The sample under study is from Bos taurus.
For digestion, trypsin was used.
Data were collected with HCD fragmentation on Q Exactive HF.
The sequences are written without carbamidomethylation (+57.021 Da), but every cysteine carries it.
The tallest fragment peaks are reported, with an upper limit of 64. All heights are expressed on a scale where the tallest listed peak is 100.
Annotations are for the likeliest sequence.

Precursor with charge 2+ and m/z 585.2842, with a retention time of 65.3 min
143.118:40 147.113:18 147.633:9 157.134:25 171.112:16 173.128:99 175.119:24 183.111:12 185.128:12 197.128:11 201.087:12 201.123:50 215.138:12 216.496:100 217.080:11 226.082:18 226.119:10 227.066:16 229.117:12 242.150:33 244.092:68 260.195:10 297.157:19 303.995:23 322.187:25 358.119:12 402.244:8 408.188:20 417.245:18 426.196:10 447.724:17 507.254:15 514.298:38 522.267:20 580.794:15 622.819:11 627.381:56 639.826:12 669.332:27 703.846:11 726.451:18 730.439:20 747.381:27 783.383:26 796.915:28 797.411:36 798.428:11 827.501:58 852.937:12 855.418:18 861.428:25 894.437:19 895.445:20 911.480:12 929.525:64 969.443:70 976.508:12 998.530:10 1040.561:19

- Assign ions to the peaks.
  175.12,y(1)
322.19,y(2)
522.27,y(4)
669.33,y(5)
783.38,y(6)
969.44,y(8)
201.12,b(2)
183.11,b(2)-H2O
173.13,a(2)

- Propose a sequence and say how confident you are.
  SLGENFAEFR
Assignment confidence: 99%
Probably mixed in: ENVTVLPLER [z=2] - b(2) 244.09, y(3) 417.25, y(4) 514.30, y(5) 627.38, y(6) 726.45, y(7) 827.50